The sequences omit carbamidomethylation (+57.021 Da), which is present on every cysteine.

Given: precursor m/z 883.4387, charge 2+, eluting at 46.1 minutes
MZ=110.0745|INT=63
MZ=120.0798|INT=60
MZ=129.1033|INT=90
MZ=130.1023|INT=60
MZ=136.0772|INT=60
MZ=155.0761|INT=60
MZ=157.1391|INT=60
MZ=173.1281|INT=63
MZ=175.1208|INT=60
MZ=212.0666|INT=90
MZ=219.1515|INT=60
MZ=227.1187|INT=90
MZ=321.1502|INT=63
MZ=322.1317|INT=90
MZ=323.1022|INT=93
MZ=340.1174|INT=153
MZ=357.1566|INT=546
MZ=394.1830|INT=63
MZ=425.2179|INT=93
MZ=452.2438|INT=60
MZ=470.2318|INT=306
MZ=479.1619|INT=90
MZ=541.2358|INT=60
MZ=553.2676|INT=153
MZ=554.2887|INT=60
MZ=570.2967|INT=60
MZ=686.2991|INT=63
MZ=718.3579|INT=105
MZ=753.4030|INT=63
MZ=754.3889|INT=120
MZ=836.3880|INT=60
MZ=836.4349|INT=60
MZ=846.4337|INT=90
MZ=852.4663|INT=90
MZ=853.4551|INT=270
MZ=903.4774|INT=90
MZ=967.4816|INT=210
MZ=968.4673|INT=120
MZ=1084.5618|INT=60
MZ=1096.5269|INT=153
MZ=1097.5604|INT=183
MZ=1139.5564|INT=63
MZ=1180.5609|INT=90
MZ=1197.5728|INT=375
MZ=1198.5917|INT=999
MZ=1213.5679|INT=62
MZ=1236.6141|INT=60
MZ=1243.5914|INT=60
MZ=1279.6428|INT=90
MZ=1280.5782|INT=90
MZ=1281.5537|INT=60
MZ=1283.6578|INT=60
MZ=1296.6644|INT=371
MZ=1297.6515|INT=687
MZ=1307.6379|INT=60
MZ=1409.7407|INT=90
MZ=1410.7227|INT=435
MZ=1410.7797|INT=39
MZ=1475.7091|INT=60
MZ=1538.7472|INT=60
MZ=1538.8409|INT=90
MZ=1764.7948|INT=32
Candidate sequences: {"NNQIVTEDVSLSQYR": "very high"}
Elemental formula: C74H120N22O28
Calculated mass: 1764.8642 Da
Error: -0.8 ppm
Intensity explained: 39%
Cleavages seen: 9 of 14
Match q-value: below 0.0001
Observed mass: 1764.863 Da
Peaks accounted for:
MZ=110.0745|INT=63 none
MZ=120.0798|INT=60 none
MZ=129.1033|INT=90 none
MZ=130.1023|INT=60 none
MZ=136.0772|INT=60 Y immonium
MZ=155.0761|INT=60 none
MZ=157.1391|INT=60 none
MZ=173.1281|INT=63 none
MZ=175.1208|INT=60 y1
MZ=212.0666|INT=90 b2-NH3
MZ=219.1515|INT=60 none
MZ=227.1187|INT=90 none
MZ=321.1502|INT=63 y2-NH3
MZ=322.1317|INT=90 none
MZ=323.1022|INT=93 none
MZ=340.1174|INT=153 none
MZ=357.1566|INT=546 b3
MZ=394.1830|INT=63 none
MZ=425.2179|INT=93 none
MZ=452.2438|INT=60 none
MZ=470.2318|INT=306 b4
MZ=479.1619|INT=90 none
MZ=541.2358|INT=60 none
MZ=553.2676|INT=153 y4
MZ=554.2887|INT=60 none
MZ=570.2967|INT=60 none
MZ=686.2991|INT=63 none
MZ=718.3579|INT=105 none
MZ=753.4030|INT=63 y6
MZ=754.3889|INT=120 none
MZ=836.3880|INT=60 none
MZ=836.4349|INT=60 none
MZ=846.4337|INT=90 none
MZ=852.4663|INT=90 y7
MZ=853.4551|INT=270 none
MZ=903.4774|INT=90 none
MZ=967.4816|INT=210 y8
MZ=968.4673|INT=120 none
MZ=1084.5618|INT=60 none
MZ=1096.5269|INT=153 y9
MZ=1097.5604|INT=183 none
MZ=1139.5564|INT=63 none
MZ=1180.5609|INT=90 y10-NH3
MZ=1197.5728|INT=375 y10
MZ=1198.5917|INT=999 none
MZ=1213.5679|INT=62 none
MZ=1236.6141|INT=60 none
MZ=1243.5914|INT=60 none
MZ=1279.6428|INT=90 y11-NH3
MZ=1280.5782|INT=90 none
MZ=1281.5537|INT=60 none
MZ=1283.6578|INT=60 none
MZ=1296.6644|INT=371 y11
MZ=1297.6515|INT=687 none
MZ=1307.6379|INT=60 none
MZ=1409.7407|INT=90 y12
MZ=1410.7227|INT=435 b13-H2O
MZ=1410.7797|INT=39 none
MZ=1475.7091|INT=60 none
MZ=1538.7472|INT=60 none
MZ=1538.8409|INT=90 none
MZ=1764.7948|INT=32 none

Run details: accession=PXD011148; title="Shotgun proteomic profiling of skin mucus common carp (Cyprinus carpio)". Source species: Cyprinus carpio. Sample conditions: material: skin mucus; treatment: Ichthyophthirius multifiliis exposure by cohabitation; time: 1 day post-exposure; group: exposed 1 day. The protein sample was treated with trypsin for digestion. Instrument | TripleTOF 5600.